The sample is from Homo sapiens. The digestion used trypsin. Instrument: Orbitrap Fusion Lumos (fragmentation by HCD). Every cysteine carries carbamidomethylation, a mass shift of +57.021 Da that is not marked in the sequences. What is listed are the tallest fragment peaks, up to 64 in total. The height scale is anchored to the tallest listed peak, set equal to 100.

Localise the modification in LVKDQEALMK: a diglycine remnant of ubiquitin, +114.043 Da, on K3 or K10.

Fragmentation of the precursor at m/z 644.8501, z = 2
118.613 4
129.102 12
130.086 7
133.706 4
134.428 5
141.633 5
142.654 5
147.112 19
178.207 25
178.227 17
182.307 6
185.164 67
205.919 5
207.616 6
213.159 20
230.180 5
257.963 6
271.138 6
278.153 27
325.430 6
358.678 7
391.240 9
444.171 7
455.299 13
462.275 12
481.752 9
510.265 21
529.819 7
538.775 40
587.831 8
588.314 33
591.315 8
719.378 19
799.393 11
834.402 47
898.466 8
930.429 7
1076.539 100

The answer is K3, corresponding to LVK(+114.04)DQEALMK. The assignment to K3 agrees with y2 at 278.153, y6 at 719.378 and y7 at 834.402, while the assignment to K10 does not.

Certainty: 99%
Ion assignments:
y8	1076.539
a2	185.164
y7	834.402
y8^2	538.775
y9^2	588.314
y2	278.153
b2	213.159
y6	719.378
y1	147.112
b3	455.299
y4	462.275
y1-H2O	129.102
y3	391.240
b7	898.466
y5	591.315
y1-NH3	130.086
internal-DQEA	444.171